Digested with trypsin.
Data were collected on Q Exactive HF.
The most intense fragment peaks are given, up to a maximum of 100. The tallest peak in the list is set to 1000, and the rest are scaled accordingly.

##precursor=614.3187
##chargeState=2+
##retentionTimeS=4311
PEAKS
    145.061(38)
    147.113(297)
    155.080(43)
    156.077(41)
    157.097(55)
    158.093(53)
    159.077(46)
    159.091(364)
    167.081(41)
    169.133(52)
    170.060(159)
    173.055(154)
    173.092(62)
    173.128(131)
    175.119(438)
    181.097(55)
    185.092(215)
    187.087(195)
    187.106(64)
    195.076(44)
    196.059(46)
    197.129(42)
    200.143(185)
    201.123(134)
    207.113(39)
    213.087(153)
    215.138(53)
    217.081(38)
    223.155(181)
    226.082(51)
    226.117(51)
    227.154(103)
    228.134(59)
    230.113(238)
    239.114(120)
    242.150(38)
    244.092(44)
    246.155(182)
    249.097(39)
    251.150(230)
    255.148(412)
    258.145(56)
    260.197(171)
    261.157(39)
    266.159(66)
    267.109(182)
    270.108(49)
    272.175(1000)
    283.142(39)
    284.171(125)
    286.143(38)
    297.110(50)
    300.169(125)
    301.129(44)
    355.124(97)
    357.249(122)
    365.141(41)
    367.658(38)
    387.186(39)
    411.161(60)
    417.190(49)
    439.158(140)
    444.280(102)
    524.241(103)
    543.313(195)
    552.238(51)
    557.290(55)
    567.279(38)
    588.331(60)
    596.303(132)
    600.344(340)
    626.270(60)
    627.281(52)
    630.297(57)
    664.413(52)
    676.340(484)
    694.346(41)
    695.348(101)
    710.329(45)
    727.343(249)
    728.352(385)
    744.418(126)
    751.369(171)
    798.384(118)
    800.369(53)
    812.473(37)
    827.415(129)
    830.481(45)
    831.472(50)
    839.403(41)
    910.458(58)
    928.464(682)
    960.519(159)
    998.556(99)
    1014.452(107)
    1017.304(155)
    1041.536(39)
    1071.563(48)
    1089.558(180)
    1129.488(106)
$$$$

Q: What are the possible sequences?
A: WITVGNC[+57.0215]LHK
Match confidence: 99%
Next best: nothing close

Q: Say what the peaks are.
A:
147.113 → y1
284.171 → y2
557.290 → y4
728.352 → y6
827.415 → y7
928.464 → y8
1041.536 → y9
300.169 → b2
266.159 → y2-H2O
910.458 → y8-H2O
272.175 → a2
258.145 → int TVG
159.091 → Imm-W